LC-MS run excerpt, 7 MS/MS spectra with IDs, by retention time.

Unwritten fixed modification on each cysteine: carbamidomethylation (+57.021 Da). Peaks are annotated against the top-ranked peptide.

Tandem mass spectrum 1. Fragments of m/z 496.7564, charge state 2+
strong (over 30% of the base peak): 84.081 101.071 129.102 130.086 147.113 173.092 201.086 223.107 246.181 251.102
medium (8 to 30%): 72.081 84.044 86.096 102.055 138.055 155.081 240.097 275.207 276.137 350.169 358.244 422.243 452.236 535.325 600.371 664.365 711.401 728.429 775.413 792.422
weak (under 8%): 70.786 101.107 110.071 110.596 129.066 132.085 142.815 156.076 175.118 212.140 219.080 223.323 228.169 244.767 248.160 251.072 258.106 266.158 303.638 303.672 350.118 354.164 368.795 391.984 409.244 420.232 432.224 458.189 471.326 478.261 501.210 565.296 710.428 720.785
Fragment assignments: 147.113 is y1 | 275.207 is y2 | 422.243 is y3 | 535.325 is y4 | 664.365 is y5 | 792.422 is y6 | 201.086 is b2 | 458.189 is b4 | 129.102 is y1-H2O | 130.086 is y1-NH3 | 358.244 is y3-CH4SO | 471.326 is y4-CH4SO | 600.371 is y5-CH4SO | 728.429 is y6-CH4SO | 452.236 is y7-H2O(2+) | 173.092 is a2 | 84.044 is immonium E-H2O | 84.081 is immonium K-NH3 | 86.096 is immonium L/I | 101.071 is immonium Q | 101.107 is immonium K | 102.055 is immonium E
Proposed peptide: AEQEIM[+15.9949]KK, 99%

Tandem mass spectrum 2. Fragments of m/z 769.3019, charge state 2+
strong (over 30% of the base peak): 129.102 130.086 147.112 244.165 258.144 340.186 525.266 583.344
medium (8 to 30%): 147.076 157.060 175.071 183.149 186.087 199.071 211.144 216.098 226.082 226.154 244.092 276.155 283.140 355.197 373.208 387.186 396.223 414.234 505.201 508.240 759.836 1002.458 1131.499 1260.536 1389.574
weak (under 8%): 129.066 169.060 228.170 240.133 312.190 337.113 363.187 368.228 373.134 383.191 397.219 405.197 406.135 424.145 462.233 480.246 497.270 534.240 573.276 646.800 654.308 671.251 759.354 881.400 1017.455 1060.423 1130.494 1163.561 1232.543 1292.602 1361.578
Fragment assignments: 147.112 is y1 | 276.155 is y2 | 363.187 is y3 | 654.308 is y6 | 1060.423 is y10 | 175.071 is b2 | 129.102 is y1-H2O | 130.086 is y1-NH3 | 258.144 is y2-H2O | 881.400 is y9-CH4SO | 157.060 is b2-H2O | 244.092 is b3-H2O | 147.076 is a2
Proposed peptide: SSSSEDGSM[+15.9949]GSFSEK, 90%

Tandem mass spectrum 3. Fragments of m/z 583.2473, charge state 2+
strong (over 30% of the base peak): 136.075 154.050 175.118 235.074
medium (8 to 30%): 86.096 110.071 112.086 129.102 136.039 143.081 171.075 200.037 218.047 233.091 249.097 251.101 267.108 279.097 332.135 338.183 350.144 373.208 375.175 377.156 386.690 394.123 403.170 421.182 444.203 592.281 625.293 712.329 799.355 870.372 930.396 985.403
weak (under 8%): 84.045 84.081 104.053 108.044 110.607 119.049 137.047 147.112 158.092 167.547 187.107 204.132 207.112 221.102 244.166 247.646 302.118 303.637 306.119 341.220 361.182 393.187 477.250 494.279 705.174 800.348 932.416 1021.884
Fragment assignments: 175.118 is y1 | 338.183 is y2 | 494.279 is y3 | 386.690 is y5(2+) | 444.203 is y6(2+) | 279.097 is b2 | 394.123 is b3 | 158.092 is y1-NH3 | 477.250 is y3-NH3 | 592.281 is y4-NH3 | 870.372 is y6-NH3 | 985.403 is y7-NH3 | 251.101 is a2 | 112.086 is immonium R-NH3 | 136.075 is immonium Y
Proposed peptide: YDDYDRYR, 95%
Likely also present: SM[+15.9949]MSSYTADR (2+, m/z 582.74): 235.074 is b2 | 361.182 is y3 | 625.293 is y5 | 712.329 is y6 | 799.355 is y7 | 930.396 is y8

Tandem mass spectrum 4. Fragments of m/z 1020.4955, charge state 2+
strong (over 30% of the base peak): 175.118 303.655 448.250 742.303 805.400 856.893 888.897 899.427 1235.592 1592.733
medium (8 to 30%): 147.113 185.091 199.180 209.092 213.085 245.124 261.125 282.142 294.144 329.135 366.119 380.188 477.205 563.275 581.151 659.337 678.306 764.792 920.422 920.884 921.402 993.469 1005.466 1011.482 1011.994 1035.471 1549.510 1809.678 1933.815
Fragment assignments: 175.118 is y1 | 448.250 is y4 | 563.275 is y5 | 805.400 is y7 | 920.422 is y8 | 659.337 is y11(2+) | 899.427 is y15(2+) | 1235.592 is b10 | 1592.733 is b13 | 245.124 is y2-NH3 | 1011.482 is precursor-H2O(2+)
Proposed peptide: LESTYEIRQDIEDSVSR, 90%

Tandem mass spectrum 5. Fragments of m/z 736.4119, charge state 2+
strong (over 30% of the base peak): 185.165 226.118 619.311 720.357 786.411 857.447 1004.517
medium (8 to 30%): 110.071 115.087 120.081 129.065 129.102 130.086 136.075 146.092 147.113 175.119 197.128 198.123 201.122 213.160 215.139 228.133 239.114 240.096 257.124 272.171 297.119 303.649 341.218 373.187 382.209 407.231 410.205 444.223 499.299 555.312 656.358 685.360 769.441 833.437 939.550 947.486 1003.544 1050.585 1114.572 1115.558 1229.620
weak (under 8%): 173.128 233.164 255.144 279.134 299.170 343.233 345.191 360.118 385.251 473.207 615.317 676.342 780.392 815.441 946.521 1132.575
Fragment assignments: 147.113 is y1 | 407.231 is y3 | 619.311 is y5 | 720.357 is y6 | 833.437 is y7 | 946.521 is y8 | 1003.544 is y9 | 213.160 is b2 | 341.218 is b3 | 129.102 is y1-H2O | 130.086 is y1-NH3 | 343.233 is y3-CH4SO | 555.312 is y5-CH4SO | 656.358 is y6-CH4SO | 769.441 is y7-CH4SO | 939.550 is y9-CH4SO | 1114.572 is y10-NH3 | 185.165 is a2 | 299.170 is int(QGL) | 360.118 is int(PDM[+15.9949]) | 473.207 is int(PDM[+15.9949]L)
Proposed peptide: LVQQGLLTPDM[+15.9949]LK, 99%
Likely also present: ELPQFATGENLPR (2+, m/z 736.38): 175.119 is y1 | 272.171 is y2 | 499.299 is y4 | 685.360 is y6 | 786.411 is y7 | 857.447 is y8 | 1004.517 is y9 | 1132.575 is y10 | 1229.620 is y11

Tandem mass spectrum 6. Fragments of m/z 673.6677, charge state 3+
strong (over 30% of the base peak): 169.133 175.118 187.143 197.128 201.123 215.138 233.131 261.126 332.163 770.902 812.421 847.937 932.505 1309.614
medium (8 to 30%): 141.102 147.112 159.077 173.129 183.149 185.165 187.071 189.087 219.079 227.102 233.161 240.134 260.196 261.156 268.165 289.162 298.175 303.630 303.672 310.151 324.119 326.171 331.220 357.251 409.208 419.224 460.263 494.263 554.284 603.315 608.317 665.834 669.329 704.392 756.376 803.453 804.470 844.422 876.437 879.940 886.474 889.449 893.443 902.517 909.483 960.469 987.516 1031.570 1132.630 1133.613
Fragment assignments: 175.118 is y1 | 331.220 is y2 | 460.263 is y3 | 886.474 is y7 | 987.516 is y8 | 494.263 is y8(2+) | 608.317 is y10(2+) | 665.834 is y11(2+) | 770.902 is y13(2+) | 844.422 is y14(2+) | 879.940 is y15(2+) | 261.126 is b2 | 332.163 is b3 | 669.329 is y5-NH3 | 812.421 is y14-CH4SO(2+) | 847.937 is y15-CH4SO(2+) | 197.128 is b2-CH4SO | 268.165 is b3-CH4SO | 233.131 is a2 | 298.175 is int(LSP) | 326.171 is int(PID) | 554.284 is int(PIDLD)
Proposed peptide: M[+15.9949]LAM[+15.9949]PIDLDTLSPEERR, 99%

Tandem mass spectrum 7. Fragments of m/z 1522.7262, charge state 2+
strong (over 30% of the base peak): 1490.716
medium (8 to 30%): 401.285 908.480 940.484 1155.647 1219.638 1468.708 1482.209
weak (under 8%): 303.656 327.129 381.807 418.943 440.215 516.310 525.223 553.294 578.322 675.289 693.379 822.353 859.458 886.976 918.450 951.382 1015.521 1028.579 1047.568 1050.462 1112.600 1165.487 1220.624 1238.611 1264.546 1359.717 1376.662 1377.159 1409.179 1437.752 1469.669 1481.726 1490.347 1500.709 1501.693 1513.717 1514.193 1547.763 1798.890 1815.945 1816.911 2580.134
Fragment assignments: 401.285 is y3 | 516.310 is y4 | 1219.638 is y10 | 1481.726 is y12 | 940.484 is y16(2+) | 822.353 is b7 | 951.382 is b8 | 1050.462 is b9 | 1165.487 is b10 | 1264.546 is b11 | 1155.647 is y10-CH4SO | 1815.945 is y16-CH4SO | 908.480 is y16-CH4SO(2+) | 675.289 is b6-H2O | 2580.134 is b23-CH4SO | 1490.716 is precursor-CH4SO(2+) | 1513.717 is precursor-H2O(2+) | 1514.193 is precursor-NH3(2+)
Proposed peptide: VEFETSEEVDVTPTFDTM[+15.9949]GLREDLLR, 90%

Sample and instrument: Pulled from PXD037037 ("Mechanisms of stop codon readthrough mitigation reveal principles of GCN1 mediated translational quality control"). The study's record names Caenorhabditis elegans and Homo sapiens. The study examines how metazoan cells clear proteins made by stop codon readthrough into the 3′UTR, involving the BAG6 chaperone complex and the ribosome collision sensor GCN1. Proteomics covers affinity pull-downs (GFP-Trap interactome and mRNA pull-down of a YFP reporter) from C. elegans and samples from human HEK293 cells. The protease used was trypsin. The mass spectrometer used was Q Exactive HF, with HCD as the fragmentation method.